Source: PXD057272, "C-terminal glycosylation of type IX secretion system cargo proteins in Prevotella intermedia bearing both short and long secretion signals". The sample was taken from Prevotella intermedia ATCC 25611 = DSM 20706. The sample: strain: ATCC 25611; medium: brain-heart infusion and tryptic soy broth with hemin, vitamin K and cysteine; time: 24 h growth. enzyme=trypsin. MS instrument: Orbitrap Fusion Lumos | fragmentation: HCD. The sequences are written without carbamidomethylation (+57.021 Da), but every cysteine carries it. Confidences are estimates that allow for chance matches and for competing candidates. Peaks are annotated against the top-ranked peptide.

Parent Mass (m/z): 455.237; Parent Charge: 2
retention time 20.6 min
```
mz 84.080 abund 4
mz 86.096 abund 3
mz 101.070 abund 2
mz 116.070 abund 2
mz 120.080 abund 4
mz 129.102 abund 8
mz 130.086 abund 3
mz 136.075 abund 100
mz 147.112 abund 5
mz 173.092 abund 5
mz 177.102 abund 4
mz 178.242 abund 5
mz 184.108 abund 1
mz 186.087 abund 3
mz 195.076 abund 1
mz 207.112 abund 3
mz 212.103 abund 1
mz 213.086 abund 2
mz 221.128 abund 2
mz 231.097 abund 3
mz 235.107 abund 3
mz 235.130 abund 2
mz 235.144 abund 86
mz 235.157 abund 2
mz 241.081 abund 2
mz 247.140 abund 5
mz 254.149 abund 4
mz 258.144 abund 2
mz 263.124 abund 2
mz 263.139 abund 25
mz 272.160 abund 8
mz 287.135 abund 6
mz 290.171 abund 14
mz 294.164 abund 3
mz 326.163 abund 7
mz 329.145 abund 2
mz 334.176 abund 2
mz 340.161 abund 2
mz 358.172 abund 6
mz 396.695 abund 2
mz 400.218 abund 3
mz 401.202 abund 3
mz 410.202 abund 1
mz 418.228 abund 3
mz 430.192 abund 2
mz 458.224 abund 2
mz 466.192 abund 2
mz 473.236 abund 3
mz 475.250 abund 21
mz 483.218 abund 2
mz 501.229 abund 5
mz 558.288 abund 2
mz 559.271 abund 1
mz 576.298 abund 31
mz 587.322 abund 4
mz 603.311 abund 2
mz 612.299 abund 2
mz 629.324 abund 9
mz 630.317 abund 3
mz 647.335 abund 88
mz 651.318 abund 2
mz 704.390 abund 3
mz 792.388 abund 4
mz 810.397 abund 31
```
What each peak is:
84.080  K-NH3 immonium
101.070  Q immonium
129.102  y1-H2O
130.086  y1-NH3
136.075  Y immonium
147.112  y1
173.092  AT internal
186.087  GQ internal
207.112  YA-CO internal
235.107  YA internal
235.144  a2
263.139  b2
272.160  y2-H2O
287.135  TGQ internal
290.171  y2
329.145  GQE(me) internal
334.176  b3
358.172  ATGQ internal
396.695  y7-H2O^2
400.218  y3-H2O
401.202  y3-NH3
418.228  y3
430.192  TGQE(me) internal
458.224  y4-NH3
475.250  y4
558.288  y5-H2O
559.271  y5-NH3
576.298  y5
629.324  y6-H2O
647.335  y6
792.388  y7-H2O
810.397  y7
Sequences that fit:
1) VYATGQE(me)K	very likely
Modifications: methylation on E7
Chemical formula: C40H64N10O14
Intensity explained: 85%
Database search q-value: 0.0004
Measured neutral mass: 908.459 Da
Residues the ladder does not order: none